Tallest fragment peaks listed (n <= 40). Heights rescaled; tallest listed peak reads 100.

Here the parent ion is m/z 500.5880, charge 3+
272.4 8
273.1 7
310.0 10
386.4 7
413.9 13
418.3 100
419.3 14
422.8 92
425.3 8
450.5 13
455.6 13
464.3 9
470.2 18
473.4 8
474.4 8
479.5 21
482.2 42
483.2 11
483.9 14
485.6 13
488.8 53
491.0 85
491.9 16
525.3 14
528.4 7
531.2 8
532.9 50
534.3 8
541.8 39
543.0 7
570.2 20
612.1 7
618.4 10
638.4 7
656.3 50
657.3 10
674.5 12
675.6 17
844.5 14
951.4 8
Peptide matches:
  EINWIPESIGEGR (90%)
Modified residues: none | Theoretical neutral mass: 1498.7416 Da | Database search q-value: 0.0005 | Protein: Isoleucine--tRNA ligase (ileS, A0A1M6B3W7) | Observed mass: 1498.742 Da
Assignments:
- y4, 418.3
- y5, 531.2
- y6, 618.4
- y6²⁺, 310.0
- y8, 844.5
- y8²⁺, 422.8
- y9²⁺, 479.5
- b4²⁺, 272.4
- b5, 656.3
- b8²⁺, 485.6
- b9²⁺, 541.8
- b10²⁺, 570.2
- y8-H2O²⁺, 413.9
- b4-H2O, 525.3
- b5-H2O, 638.4
- b8-H2O, 951.4
- b9-H2O²⁺, 532.9
- y4 iso1, 419.3
- b5 iso1, 657.3

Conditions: Digestion protease: trypsin. MS2 fragmentation method: CID. Fragment m/z values are accurate only to about 0.5.